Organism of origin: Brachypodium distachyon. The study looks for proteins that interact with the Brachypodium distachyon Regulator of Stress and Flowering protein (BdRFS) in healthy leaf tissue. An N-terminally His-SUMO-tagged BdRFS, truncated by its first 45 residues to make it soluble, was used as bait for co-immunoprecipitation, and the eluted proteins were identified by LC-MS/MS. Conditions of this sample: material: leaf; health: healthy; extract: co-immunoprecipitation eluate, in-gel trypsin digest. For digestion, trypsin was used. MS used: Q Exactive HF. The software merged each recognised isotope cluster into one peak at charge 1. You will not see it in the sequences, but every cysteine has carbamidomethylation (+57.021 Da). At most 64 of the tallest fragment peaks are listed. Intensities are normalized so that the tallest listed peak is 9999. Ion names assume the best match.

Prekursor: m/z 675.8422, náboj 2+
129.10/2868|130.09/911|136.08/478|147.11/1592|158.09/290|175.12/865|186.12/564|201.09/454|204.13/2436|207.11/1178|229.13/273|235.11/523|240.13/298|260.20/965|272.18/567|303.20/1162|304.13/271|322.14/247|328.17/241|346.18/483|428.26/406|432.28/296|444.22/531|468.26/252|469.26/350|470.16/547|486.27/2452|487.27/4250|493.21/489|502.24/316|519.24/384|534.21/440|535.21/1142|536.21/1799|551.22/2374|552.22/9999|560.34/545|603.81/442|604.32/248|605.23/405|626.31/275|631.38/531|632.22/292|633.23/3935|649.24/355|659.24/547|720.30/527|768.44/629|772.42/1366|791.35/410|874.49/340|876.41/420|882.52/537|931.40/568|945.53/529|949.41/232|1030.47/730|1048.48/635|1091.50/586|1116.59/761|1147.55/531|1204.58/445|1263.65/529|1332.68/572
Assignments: y1-H2O at 129.10, y1-NH3 at 130.09, y1 at 147.11, a2 at 207.11, b2 at 235.11, y2 at 260.20, b3-H2O at 304.13, b3 at 322.14, y7 at 772.42, b10 at 1091.50, y10 at 1116.59, b11 at 1204.58, y11 at 1263.65
Top hit: SFSEKPKGDDLK
Assignment confidence: 0.90
Mods: none | Formula: C59H95N15O21 | Monoisotopic mass: 1349.6827 Da | Precursor mass error: -9.5 ppm | Share of listed intensity explained: 20% | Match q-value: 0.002 | Peptide ends: one end was not made by the enzyme